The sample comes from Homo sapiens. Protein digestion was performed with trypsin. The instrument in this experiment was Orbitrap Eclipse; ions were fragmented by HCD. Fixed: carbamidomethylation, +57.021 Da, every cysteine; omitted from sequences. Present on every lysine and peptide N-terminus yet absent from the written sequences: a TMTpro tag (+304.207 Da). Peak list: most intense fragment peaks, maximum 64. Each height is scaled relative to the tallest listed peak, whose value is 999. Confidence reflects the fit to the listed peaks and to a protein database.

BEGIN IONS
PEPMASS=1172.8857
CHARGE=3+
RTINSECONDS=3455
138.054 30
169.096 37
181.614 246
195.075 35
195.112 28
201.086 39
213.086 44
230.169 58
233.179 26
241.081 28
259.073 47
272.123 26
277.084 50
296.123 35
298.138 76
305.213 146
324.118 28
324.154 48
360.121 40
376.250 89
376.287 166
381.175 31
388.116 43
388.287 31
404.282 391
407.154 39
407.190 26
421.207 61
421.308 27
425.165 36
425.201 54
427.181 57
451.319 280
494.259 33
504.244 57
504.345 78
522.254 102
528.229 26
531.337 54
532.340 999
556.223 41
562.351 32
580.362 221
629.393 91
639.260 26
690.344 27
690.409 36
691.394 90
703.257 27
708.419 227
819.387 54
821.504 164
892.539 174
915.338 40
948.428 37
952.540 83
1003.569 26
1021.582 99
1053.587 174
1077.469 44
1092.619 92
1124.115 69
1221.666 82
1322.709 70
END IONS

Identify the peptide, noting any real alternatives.
1. VQPPPETPAEEEM(ox)ET(ph)ETEAEALQEK: 0.85
2. VQPPPET(ph)PAEEEM(ox)ETETEAEALQEK: 0.10

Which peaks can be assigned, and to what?
169.10 internal PA, 195.11 internal PP, 201.09 internal AE, 259.07 internal EM(ox)-H2O, 272.12 internal AEA, 277.08 internal EM(ox), 298.14 internal PAE, 305.21 tag ion, 324.15 internal PPE, 376.29 a1, 404.28 b1, 421.21 internal PPPE, 425.20 internal PPET, 427.18 internal PAEE, 451.32 y1, 504.35 a2, 522.25 internal PPPET, 532.34 b2, 556.22 internal PAEEE, 562.35 y2-H2O, 580.36 y2, 629.39 b3, 690.41 y3-H2O, 691.39 y3-NH3, 703.26 internal PAEEEM(ox), 708.42 y3, 821.50 y4, 892.54 y5, 952.54 b6, 1003.57 y6-H2O, 1021.58 y6, 1053.59 b7, 1092.62 y7, 1221.67 b9, 1322.71 y9

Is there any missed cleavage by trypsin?
No missed cleavages.

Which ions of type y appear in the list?
y1, y2, y3, y4, y5, y6, y7 and y9.

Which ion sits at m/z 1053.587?
Ion: b7. m/z: 1053.587. Corresponds to the first 7 residues (VQPPPET), charge 1+.